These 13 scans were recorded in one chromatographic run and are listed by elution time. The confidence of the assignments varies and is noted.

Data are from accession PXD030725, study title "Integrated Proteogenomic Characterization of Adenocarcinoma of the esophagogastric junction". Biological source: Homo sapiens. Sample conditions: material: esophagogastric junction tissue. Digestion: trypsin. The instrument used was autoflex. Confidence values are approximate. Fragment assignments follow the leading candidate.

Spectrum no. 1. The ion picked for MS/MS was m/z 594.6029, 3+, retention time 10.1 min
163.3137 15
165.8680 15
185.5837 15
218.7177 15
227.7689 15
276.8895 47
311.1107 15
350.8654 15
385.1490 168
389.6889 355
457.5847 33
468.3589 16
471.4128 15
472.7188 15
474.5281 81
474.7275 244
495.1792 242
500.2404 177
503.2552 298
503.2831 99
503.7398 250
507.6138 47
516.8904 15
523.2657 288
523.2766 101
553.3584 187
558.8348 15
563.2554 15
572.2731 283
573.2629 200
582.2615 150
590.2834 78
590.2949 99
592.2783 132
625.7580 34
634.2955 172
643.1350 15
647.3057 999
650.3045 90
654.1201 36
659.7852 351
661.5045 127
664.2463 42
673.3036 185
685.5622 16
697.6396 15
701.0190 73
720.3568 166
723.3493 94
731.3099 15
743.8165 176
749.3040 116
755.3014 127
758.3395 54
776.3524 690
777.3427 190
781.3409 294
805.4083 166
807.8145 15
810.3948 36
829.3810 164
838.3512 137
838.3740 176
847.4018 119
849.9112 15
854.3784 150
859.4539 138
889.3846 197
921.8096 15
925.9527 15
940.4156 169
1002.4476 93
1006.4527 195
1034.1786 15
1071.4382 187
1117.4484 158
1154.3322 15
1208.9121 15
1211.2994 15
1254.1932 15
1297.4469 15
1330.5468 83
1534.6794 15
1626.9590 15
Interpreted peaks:
ion	m/z
y7	647.3057
y8	776.3524
b14-18(2+)	659.7852
y5	503.2552
b7	781.3409
b5	523.2657
y6-18	572.2731
b10(2+)	503.7398
y6-17	573.2629
b10	1006.4527
b8	838.3740
b6-18	634.2955
y9-18	829.3810
y9	847.4018
y6	590.2949
y8-18	758.3395
y10(2+)	472.7188
ID: SNHLAEEGPAEGSGEAAR, 90%
Modified residues: none; Calculated mass: 1780.7976 Da; Source protein: Chloride intracellular channel protein 6 (CLIC6, Q96NY7); Protein positions: 414-431

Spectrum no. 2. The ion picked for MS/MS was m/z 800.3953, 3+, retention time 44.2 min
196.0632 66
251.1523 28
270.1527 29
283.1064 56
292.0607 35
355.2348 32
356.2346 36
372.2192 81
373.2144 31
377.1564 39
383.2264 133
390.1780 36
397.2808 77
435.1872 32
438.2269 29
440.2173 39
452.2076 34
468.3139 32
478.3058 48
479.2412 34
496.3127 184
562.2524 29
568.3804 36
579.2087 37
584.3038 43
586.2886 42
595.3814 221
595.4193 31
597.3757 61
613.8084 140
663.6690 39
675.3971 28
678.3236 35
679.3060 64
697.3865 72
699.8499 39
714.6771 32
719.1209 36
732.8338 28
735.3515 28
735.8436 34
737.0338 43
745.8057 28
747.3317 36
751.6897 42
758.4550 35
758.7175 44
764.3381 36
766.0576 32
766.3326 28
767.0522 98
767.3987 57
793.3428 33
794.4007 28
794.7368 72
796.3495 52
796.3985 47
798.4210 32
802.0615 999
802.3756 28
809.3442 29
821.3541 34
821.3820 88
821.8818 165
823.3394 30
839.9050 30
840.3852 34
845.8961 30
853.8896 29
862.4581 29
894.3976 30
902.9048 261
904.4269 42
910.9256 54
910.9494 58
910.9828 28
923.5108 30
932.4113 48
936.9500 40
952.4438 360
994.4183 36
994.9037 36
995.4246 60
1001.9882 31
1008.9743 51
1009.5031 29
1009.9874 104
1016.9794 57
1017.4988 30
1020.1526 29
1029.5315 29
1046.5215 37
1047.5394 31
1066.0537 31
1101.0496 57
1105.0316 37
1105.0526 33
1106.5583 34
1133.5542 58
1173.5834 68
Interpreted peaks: no assignments
ID: no reliable match

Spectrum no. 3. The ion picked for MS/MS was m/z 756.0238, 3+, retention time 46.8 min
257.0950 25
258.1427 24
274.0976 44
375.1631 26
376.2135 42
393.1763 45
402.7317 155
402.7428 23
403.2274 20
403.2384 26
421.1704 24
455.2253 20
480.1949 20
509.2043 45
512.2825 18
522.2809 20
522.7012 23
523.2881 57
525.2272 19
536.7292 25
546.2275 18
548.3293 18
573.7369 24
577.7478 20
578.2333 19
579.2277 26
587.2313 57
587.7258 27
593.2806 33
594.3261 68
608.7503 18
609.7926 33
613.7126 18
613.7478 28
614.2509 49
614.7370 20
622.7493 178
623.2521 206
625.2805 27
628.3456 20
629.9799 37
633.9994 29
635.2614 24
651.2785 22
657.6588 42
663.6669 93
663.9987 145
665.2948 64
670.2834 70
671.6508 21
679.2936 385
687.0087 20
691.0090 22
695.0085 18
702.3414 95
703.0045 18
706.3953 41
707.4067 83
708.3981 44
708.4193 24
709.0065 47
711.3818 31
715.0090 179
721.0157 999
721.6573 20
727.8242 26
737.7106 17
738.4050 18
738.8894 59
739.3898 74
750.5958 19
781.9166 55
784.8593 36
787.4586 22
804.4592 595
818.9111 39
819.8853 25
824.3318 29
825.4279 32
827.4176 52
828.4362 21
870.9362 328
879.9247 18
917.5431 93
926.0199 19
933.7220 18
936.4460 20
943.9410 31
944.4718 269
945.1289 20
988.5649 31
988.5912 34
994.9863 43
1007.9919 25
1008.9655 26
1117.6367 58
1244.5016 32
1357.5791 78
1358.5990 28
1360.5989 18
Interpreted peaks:
ion	m/z
y7	804.4592
y15-18(2+)	870.9362
y7(2+)	402.7317
y8	917.5431
y6	707.4067
y5	594.3261
y10	1117.6367
y4	523.2881
a4	393.1763
y3	376.2135
y9	988.5912
y2-17	258.1427
b4	421.1704
y15(2+)	879.9247
ID: GDTFSC(+57.02)M(+57.02)VGHEALPLAFTQK, 35%; or GDTFSC(+57.02)MVGH(+57.02)EALPLAFTQK, 35%; or (+57.02)-GDTFSC(+57.02)MVGHEALPLAFTQK, 5%; or another sequence or form, 25%
Same sequence; the site is what is uncertain.

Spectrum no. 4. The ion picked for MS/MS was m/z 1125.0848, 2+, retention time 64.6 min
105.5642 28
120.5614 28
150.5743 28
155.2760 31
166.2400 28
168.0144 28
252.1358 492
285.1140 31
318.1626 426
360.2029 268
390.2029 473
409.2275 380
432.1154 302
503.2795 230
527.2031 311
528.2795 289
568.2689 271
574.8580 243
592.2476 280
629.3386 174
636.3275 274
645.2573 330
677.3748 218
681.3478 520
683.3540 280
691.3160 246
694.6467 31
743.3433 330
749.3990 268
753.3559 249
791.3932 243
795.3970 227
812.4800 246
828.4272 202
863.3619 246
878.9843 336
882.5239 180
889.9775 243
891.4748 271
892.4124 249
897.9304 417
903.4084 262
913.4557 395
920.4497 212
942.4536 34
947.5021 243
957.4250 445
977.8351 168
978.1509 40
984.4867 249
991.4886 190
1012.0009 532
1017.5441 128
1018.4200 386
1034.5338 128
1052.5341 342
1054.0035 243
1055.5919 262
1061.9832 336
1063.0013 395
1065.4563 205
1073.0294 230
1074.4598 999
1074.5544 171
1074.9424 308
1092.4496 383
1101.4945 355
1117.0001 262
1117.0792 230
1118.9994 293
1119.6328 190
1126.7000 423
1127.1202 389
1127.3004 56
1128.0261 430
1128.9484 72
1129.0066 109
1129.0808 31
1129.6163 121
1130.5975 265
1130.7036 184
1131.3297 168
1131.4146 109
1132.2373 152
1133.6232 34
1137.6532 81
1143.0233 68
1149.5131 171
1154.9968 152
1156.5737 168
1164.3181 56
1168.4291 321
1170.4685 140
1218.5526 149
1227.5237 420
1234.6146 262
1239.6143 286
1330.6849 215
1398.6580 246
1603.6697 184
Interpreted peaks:
ion	m/z
b7	681.3478
y4	390.2029
b6	568.2689
y11	1130.5975
y16(2+)	889.9775
y5	503.2795
b12	1330.6849
b8	828.4272
b9	991.4886
ID: AAVDNPIFYKPNTAMLLGDAK, 40%; or another sequence or form, 60%

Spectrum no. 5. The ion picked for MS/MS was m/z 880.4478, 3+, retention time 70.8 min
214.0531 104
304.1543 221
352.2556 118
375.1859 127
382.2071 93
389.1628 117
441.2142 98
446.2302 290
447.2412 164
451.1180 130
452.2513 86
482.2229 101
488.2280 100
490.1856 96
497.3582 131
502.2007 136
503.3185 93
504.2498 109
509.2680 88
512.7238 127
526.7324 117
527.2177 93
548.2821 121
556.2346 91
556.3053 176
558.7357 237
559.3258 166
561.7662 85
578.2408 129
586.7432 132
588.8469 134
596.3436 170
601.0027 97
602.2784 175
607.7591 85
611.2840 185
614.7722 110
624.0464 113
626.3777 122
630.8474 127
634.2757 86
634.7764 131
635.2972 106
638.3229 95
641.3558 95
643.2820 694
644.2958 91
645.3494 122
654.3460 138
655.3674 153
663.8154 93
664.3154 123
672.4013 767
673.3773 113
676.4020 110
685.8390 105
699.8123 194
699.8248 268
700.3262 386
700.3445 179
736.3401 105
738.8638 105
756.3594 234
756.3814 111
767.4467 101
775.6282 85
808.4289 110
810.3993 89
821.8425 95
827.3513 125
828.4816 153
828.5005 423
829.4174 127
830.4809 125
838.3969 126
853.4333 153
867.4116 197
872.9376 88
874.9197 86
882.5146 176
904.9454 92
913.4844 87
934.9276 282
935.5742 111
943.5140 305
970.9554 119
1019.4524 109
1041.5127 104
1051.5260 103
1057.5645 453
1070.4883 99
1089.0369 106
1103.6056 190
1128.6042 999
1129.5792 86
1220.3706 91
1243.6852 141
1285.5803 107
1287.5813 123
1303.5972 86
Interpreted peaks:
ion	m/z
y11	1128.6042
y6	672.4013
b13(2+)	643.2820
y10	1057.5645
y8	828.5005
b14(2+) iso1	700.3262
y9	943.5140
y4	446.2302
b19(2+)	934.9276
b14(2+)	699.8248
y5	559.3258
y6-17	655.3674
b13-18(2+) iso1	634.7764
b15(2+)	756.3814
b12(2+)	614.7722
b13	1285.5803
b22-17(2+)	1089.0369
y18-17(2+)	913.4844
b13-18(2+)	634.2757
ID: AM(+15.99)EAIGHAGTC(+57.02)LGILANDGVLLAAER, 85%; or another sequence or form, 15%
Modified residues: oxidation on M2 and carbamidomethylation on C11; Calculated mass: 2638.3207 Da; Source protein: Proteasome subunit alpha type-4 (PSMA4, P25789); Protein positions: 24-49

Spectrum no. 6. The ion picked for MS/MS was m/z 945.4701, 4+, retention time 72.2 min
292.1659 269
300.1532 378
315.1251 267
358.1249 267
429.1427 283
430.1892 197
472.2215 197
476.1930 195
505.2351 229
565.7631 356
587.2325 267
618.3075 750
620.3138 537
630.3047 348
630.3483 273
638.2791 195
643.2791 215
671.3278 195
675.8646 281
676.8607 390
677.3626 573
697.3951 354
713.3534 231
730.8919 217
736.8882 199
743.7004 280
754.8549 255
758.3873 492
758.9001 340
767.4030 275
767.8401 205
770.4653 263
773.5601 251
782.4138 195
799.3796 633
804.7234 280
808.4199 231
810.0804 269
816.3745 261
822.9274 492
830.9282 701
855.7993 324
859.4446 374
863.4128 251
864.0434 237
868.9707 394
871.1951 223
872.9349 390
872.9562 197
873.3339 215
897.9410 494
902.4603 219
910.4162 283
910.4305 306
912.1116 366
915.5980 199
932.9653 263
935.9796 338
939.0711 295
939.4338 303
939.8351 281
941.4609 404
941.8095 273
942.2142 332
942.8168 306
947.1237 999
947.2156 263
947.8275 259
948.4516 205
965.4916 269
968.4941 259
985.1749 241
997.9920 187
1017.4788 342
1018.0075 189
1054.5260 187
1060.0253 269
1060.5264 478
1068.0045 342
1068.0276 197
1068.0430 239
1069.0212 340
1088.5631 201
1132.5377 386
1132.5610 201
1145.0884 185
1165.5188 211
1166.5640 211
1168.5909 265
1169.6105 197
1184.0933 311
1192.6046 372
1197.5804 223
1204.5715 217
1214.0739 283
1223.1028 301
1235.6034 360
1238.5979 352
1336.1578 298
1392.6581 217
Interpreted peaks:
ion	m/z
y11(2+)	618.3075
y7	799.3796
b11(2+) iso1	677.3626
b10(2+)	620.3138
b12(2+)	758.3873
b18(2+) iso1	1060.5264
b11(2+)	676.8607
b14(2+)	872.9349
y11	1235.6034
b16(3+)	630.3047
b16-18(2+)	935.9796
b21-17(2+)	1214.0739
y26(3+)	965.4916
b18(2+)	1060.0253
y31(3+)	1168.5909
y22-18(2+)	1204.5715
y20(2+)	1068.0276
ID: HHPLHDFILELYQTGSTEPVEVPPELC(+57.02)HGIQGK picked at isotope +1, 40%; or HHPLHDFILELYQ(+0.98)TGSTEPVEVPPELC(+57.02)HGIQGK, 10%; or another sequence or form, 50%
Deamidation and a 13C precursor both add about 1 Da.

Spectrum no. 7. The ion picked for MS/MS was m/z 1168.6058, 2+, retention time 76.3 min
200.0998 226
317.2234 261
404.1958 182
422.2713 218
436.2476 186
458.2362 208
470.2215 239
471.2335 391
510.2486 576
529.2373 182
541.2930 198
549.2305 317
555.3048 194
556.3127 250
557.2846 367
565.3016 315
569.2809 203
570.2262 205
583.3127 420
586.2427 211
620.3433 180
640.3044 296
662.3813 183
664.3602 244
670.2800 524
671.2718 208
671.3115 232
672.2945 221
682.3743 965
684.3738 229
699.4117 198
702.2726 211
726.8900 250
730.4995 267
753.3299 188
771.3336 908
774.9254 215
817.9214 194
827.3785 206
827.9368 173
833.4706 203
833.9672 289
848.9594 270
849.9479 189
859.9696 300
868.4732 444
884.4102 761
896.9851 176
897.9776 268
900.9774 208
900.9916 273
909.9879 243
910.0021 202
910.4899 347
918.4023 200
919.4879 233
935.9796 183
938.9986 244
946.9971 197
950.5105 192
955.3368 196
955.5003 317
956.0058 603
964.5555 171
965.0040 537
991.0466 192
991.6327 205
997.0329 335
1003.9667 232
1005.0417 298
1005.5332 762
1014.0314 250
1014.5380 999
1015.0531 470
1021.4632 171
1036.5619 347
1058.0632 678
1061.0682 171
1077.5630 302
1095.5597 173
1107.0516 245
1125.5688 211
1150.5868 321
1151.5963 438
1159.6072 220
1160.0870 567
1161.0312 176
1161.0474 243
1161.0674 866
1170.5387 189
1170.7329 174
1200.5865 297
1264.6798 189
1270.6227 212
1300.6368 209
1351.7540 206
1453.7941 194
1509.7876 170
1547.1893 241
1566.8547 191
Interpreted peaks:
ion	m/z
b7	682.3743
y7	771.3336
b19-17(2+)	1005.5332
y8	884.4102
b18-17(2+)	956.0058
y5	510.2486
parent-17(2+)	1160.0870
y6	670.2800
b6	583.3127
b18-18(2+)	955.5003
b6-18	565.3016
b21-17(2+)	1077.5630
b19-18(2+)	1005.0417
b16(2+)	833.9672
b14(2+)	726.8900
b19(2+)	1014.0314
b7-18	664.3602
b5	470.2215
parent-18(2+)	1159.6072
b15-17(2+)	774.9254
b13	1351.7540
y7-18	753.3299
y15(2+)	827.9368
y21-17(2+)	1095.5597
ID: ESGPVLVKPTETLTLTC(+57.02)TVSGF, 85%; or another sequence or form, 15%
Modified residues: carbamidomethylation on C17; Calculated mass: 2335.1981 Da; Source protein: Immunoglobulin heavy variable 2-26 (IGHV2-26, A0A0B4J1V2); Protein positions: 25-46

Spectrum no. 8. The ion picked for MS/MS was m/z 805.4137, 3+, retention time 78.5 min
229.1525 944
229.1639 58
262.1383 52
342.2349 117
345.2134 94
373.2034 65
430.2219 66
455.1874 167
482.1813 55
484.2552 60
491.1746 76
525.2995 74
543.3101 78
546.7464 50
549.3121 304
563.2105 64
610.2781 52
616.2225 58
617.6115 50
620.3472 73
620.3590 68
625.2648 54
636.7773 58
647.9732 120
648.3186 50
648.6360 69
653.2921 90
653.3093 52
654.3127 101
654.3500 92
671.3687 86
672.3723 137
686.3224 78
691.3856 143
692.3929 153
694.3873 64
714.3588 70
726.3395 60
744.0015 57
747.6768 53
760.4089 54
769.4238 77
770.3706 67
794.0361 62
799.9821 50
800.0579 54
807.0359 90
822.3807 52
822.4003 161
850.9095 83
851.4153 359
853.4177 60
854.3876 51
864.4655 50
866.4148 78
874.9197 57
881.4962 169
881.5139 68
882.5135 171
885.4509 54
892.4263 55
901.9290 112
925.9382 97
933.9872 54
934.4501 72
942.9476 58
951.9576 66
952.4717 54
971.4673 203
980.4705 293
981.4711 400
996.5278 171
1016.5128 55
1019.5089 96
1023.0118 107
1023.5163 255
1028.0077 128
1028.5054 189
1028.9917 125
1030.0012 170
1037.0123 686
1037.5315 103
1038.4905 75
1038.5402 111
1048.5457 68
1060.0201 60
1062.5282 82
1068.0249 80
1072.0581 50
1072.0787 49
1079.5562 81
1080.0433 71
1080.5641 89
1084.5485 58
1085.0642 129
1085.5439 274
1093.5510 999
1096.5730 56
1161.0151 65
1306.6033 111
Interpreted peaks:
ion	m/z
b21(2+)	1093.5510
y2	229.1525
b20(2+)	1037.0123
b8	851.4153
b5	549.3121
b19(2+)	980.4705
b19-18(2+)	971.4673
b20-17(2+)	1028.5054
internal PNQD	455.1874
b15(2+)	822.4003
b7	691.3856
b20-18(2+)	1028.0077
y3	342.2349
b16(2+)	850.9095
b6	620.3472
y9-18	881.5139
b18(2+)	951.9576
b21-18(2+)	1084.5485
b18-18(2+)	942.9476
b17-18(2+)	892.4263
b12(2+)	653.3093
ID: GHLQIAAC(+57.02)PNQDPLQGTTGLIPL, 99%
Modified residues: carbamidomethylation on C8; Calculated mass: 2413.2424 Da; Source protein: Superoxide dismutase [Mn], mitochondrial (SOD2, P04179); Protein positions: 157-179

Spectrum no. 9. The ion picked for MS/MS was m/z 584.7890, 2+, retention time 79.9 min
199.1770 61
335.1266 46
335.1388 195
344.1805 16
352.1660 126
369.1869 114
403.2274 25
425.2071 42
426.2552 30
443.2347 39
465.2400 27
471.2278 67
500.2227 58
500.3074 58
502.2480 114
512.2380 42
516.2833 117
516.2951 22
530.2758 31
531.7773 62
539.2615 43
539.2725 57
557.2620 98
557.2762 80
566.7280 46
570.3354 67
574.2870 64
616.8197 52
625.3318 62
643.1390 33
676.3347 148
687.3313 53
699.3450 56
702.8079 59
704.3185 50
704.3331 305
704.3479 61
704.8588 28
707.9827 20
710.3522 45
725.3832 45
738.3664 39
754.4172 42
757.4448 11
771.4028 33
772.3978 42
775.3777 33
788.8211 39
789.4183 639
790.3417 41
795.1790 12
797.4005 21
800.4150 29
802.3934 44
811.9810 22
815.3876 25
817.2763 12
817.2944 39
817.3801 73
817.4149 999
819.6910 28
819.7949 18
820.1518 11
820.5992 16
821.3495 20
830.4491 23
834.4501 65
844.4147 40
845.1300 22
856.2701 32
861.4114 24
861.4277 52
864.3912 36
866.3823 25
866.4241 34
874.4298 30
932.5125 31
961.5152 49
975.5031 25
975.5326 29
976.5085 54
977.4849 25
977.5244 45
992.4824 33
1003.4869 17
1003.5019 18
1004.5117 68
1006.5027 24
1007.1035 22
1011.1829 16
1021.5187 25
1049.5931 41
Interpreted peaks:
ion	m/z
b7	817.4149
a7	789.4183
b6	704.3331
a6	676.3347
y2	352.1660
b3	369.1869
b8(2+)	502.2480
b5	557.2620
y5	699.3450
b5-18	539.2615
y3	465.2400
a8	975.5031
b8	1003.5019
ID: RPDTSFLWF, 95%
Modified residues: none; Calculated mass: 1167.5713 Da

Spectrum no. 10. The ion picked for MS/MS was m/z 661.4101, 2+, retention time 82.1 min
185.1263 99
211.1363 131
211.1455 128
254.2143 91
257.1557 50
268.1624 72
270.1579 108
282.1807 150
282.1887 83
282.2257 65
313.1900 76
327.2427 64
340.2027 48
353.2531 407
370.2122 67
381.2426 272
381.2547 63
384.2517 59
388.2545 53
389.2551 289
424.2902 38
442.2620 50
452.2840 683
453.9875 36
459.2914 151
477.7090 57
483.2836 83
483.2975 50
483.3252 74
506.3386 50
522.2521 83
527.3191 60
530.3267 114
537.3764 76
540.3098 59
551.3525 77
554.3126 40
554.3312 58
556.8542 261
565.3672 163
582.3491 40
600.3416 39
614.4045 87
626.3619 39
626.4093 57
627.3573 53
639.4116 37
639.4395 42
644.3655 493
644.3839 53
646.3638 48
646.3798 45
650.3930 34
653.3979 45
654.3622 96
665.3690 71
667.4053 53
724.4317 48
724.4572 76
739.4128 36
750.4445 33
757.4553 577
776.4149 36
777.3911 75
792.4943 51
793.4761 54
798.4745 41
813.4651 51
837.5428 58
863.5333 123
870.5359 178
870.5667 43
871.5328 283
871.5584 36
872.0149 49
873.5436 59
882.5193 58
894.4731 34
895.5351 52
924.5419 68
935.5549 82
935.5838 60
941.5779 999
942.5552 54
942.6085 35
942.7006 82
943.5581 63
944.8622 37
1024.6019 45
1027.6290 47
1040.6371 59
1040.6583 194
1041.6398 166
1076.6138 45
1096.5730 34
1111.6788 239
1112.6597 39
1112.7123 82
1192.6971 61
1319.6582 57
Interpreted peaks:
ion	m/z
y9	941.5779
b5	452.2840
y7	757.4553
y6	644.3655
a4	353.2531
y11	1111.6788
y8	870.5359
b6	565.3672
y4	459.2914
b3	282.1807
b2	211.1455
b9	863.5333
y5	530.3267
internal AL	185.1263
a6	537.3764
y9-17	924.5419
b4	381.2547
y10	1040.6371
y3	388.2545
b8	792.4943
y4-17	442.2620
a5	424.2902
ID: (+26.02)-LAAVALINAAIQK, 90%
Modified residues: an acetaldehyde adduct on the N-terminus; Calculated mass: 1320.8129 Da; Source protein: Ras GTPase-activating-like protein IQGAP1 (IQGAP1, P46940); Protein positions: 389-401

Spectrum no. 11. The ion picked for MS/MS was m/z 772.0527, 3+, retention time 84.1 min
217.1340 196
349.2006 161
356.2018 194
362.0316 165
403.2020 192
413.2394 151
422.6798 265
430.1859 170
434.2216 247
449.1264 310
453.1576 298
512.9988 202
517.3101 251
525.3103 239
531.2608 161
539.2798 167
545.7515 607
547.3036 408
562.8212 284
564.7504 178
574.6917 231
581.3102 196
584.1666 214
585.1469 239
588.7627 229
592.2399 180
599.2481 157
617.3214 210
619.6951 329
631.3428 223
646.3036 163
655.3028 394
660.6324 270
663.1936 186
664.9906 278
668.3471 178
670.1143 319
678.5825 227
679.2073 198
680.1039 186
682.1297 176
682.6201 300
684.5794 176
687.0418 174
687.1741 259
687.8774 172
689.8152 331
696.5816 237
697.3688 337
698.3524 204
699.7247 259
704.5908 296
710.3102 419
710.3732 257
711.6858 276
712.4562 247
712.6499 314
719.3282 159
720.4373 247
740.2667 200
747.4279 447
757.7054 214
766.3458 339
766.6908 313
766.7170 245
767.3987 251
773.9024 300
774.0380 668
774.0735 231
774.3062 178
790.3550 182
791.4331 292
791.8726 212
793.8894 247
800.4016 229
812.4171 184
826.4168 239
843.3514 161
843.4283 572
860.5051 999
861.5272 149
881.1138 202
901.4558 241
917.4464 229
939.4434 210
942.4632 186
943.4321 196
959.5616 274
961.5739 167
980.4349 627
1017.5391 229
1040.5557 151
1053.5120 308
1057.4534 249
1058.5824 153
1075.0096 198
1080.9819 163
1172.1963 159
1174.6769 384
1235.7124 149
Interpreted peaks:
ion	m/z
y8	860.5051
y7	747.4279
y5	547.3036
y10(2+)	562.8212
y4	434.2216
b12(2+)	646.3036
b8	843.3514
b6-18	599.2481
ID: TSHGSFPEVFTTYISLLADTK, 60%; or another sequence or form, 40%

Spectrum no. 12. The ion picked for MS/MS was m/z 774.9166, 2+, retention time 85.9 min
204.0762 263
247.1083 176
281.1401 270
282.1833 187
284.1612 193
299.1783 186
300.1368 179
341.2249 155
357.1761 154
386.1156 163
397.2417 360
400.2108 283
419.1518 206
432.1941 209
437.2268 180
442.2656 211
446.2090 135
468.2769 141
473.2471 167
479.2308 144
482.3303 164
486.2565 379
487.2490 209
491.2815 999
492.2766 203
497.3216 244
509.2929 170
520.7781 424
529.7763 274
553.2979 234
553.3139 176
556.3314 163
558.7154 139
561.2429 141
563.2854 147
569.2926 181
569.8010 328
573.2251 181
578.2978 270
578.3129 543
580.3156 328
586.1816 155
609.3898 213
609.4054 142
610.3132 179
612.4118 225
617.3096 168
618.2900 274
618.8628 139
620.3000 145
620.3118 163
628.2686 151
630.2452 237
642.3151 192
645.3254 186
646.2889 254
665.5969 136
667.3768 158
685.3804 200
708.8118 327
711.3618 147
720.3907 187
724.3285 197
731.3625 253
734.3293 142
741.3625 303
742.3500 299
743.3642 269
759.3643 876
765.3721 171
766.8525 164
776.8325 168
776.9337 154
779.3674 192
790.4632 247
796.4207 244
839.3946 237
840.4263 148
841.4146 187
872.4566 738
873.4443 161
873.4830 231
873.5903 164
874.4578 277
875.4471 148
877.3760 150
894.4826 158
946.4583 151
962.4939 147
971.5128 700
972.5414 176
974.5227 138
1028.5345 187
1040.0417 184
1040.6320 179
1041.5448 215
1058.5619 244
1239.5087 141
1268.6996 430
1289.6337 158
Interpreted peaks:
ion	m/z
y4	491.2815
b7	759.3643
b8	872.4566
b9	971.5128
y5	578.3129
b12	1268.6996
internal LVSP	397.2417
b7-18	741.3625
a6	618.2900
b6	646.2889
y7	790.4632
b10	1058.5619
internal TNIL	442.2656
b6-18	628.2686
ID: IMDATNILVSPLVY, 75%; or another sequence or form, 25%

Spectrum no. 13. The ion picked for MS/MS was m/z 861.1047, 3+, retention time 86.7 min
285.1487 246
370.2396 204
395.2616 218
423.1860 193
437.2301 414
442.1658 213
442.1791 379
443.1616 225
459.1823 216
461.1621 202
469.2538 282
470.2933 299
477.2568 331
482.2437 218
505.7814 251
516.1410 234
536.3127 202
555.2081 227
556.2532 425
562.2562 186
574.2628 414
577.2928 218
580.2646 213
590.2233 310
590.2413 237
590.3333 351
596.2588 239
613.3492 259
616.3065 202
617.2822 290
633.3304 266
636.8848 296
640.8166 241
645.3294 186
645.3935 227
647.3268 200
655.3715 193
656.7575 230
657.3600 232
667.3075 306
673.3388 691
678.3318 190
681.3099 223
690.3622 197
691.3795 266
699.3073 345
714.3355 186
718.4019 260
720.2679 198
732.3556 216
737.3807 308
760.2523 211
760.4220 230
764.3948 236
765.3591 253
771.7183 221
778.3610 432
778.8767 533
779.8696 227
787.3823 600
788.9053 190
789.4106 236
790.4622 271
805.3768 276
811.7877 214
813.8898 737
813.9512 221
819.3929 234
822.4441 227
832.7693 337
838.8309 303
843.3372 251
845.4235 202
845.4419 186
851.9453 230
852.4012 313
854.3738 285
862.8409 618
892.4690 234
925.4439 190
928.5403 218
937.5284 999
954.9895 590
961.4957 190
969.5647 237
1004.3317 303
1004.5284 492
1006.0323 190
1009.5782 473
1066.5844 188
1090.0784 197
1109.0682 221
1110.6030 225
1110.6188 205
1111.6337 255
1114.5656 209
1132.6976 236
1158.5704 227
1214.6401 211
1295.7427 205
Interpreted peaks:
ion	m/z
y8	937.5284
b7	673.3388
y18(2+)	954.9895
y19(2+)	1004.5284
b6-18	556.2532
b6	574.2628
y5	590.3333
y4	477.2568
y7	790.4622
y6	691.3795
y22-18(2+)	1109.0682
ID: SMQGGLVGNDETVALTAFVTIALHH, 90%
Modified residues: none; Calculated mass: 2580.3006 Da